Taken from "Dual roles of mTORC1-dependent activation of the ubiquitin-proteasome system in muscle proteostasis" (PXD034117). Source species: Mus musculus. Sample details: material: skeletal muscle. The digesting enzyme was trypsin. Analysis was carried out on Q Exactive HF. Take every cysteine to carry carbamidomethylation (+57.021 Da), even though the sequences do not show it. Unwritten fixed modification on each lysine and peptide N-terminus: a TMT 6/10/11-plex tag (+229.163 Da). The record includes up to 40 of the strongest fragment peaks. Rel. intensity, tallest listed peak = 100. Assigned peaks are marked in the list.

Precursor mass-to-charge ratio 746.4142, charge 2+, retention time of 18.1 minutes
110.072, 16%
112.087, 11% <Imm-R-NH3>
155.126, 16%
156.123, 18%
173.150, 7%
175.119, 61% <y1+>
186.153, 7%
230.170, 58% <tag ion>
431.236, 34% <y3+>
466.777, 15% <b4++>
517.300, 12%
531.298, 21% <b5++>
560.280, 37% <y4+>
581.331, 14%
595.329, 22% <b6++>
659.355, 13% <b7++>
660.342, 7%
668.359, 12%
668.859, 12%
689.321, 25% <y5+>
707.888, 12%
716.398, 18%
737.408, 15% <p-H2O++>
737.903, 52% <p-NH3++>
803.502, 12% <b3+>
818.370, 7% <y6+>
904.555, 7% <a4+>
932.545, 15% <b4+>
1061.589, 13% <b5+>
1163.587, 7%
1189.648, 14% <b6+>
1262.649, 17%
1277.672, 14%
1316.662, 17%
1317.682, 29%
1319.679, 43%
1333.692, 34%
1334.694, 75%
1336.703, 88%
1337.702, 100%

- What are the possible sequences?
  SKEEEQQR (99%)

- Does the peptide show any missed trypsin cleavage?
  The missed-cleavage count is 1, with no cut after K2.

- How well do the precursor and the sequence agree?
  The error is +2.9 ppm relative to the theoretical m/z of 746.4120.

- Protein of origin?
  Myosin-2 (Myh2, G3UW82), residues 1268 to 1275; it is shared, with other genes numbering 1.

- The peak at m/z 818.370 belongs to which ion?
  That peak, m/z 818.370, is y6+: the last 6 residues (EEEQQR), charge 1+.